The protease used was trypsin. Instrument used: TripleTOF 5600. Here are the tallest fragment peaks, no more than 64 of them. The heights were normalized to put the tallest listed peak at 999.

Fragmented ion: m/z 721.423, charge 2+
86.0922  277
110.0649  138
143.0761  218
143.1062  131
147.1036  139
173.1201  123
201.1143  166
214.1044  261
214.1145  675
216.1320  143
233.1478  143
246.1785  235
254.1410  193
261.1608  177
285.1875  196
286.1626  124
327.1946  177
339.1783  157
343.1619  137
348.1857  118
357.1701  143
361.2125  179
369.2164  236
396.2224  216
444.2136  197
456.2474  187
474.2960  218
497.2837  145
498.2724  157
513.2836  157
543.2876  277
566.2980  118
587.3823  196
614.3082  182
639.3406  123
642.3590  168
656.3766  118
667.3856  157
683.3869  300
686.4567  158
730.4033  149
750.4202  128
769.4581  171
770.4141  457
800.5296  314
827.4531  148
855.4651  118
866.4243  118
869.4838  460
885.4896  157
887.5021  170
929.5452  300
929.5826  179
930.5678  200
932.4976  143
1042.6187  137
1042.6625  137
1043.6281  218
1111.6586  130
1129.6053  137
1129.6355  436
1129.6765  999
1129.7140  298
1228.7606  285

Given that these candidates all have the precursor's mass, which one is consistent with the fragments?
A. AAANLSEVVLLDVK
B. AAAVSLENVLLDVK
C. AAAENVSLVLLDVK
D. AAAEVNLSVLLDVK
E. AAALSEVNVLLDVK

Option B. b and y ions matched: 7 for A, 10 for B, 8 for C, 8 for D and 8 for E.

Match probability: 99%
Labelled peaks: 214.1145 b3 | 1129.6355 y10 | 929.5452 y8 | 246.1785 y2 | 474.2960 y4 | 587.3823 y5 | 361.2125 y3 | 642.3590 b7 | 686.4567 y6 | 1042.6187 y9 | 1111.6586 y10-H2O | 855.4651 b9